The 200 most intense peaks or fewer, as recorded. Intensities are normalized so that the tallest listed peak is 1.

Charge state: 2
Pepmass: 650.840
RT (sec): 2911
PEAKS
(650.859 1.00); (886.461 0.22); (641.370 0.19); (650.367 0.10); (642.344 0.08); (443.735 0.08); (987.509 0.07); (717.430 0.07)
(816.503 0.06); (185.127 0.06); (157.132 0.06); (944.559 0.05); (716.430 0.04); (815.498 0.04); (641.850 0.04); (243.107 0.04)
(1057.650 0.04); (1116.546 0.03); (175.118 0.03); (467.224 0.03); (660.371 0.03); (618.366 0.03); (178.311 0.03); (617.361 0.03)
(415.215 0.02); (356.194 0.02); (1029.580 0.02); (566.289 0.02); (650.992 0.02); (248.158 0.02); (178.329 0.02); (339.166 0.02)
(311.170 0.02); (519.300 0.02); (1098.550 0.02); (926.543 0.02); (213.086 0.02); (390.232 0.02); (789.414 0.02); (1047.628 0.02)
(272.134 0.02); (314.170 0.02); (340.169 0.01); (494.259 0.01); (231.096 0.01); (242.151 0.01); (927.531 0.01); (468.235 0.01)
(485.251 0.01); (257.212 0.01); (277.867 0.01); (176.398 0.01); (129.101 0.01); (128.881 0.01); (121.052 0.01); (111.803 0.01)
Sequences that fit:
  ALETPEGTVLDR - 0.99
Chemical formula: C55H93N15O21
Monoisotopic mass: 1299.6670 Da
Share of listed intensity explained: 27%
Cleavages seen: 6 of 11
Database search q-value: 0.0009
Cleavage: one end was not made by the enzyme
Order taken from the database: A1-L2, G7-D11
Fragment ions:
- a2, 157.132
- y1, 175.118
- b2, 185.127
- y2-H2O, 272.134
- b3, 314.170
- b4, 415.215
- y8²⁺, 443.735
- y9-H2O²⁺, 485.251
- y9²⁺, 494.259
- y6-H2O, 642.344
- y6, 660.371
- y7, 789.414
- y8, 886.461
- y9, 987.509
- y10-H2O, 1098.550
- y10, 1116.546

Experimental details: Species in the dataset: Yarrowia lipolytica and Rhodotorula toruloides. Sample conditions: strain: IFO0880; material: cells; method: label-free data-dependent acquisition, Orbitrap Fusion Lumos. The protein sample was treated with trypsin for digestion. Spectra were acquired by HCD fragmentation.